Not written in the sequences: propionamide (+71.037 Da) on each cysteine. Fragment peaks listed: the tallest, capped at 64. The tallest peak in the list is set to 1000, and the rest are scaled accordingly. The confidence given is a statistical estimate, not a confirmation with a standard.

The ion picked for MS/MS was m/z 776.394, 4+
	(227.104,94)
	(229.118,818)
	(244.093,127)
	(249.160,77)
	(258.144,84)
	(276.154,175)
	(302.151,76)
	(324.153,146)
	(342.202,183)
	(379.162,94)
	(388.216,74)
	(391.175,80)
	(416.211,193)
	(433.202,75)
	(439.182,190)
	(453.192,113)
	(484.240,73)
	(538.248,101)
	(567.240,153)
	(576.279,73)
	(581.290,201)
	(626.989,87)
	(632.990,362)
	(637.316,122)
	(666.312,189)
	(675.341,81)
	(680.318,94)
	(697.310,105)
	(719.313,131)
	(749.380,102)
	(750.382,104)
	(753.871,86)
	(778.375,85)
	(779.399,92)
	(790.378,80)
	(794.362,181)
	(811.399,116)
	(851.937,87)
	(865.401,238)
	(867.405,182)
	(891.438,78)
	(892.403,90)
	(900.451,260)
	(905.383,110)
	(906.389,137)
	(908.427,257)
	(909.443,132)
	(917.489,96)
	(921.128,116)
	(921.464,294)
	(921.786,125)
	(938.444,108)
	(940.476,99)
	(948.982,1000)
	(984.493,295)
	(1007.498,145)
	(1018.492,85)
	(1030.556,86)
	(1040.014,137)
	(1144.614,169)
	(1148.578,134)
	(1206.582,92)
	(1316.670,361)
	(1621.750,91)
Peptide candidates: {"VELPPEDQVQAPPEEKPAPLATEVFDEK": 0.99}
Chemical formula: C139H216N32O48 | Explained intensity: 65% | Bond coverage: 16 of 27 | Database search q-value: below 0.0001 | Neutral mass: 3101.547 Da | Order not shown by the fragments: V1-E2, P4-Q8, E14-K16, P17-A18, P19-L20, T22-E23, E27-K28
Peak identities: 227.104 is int PE; 229.118 is b2; 244.093 is int DQ; 258.144 is y2-H2O; 276.154 is y2; 324.153 is int PPE; 342.202 is b3; 391.175 is y3; 439.182 is int PPED; 484.240 is int PEEK; 538.248 is y4; 567.240 is int PPEDQ; 581.290 is int PPEEK; 632.990 is y17(3+); 637.316 is y5; 697.310 is int PEDQVQ; 851.937 is y15(2+); 867.405 is y7; 891.438 is y16-H2O(2+); 900.451 is y16(2+); 908.427 is b8; 921.128 is y25(3+); 921.464 is y25(3+) 13C; 938.444 is y8; 940.476 is y17-NH3(2+); 948.982 is y17(2+); 984.493 is y18(2+); 1007.498 is b9; 1040.014 is y19-NH3(2+); 1148.578 is y10; 1206.582 is b11; 1316.670 is y12

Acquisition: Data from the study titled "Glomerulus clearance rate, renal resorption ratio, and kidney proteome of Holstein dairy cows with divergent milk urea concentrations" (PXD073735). Species: Bos taurus. Sample details: strain: German Holstein; material: kidney cortex and medulla; medium: total mixed ration, 15% crude protein. The protease used was trypsin. Spectra from Q Exactive HF.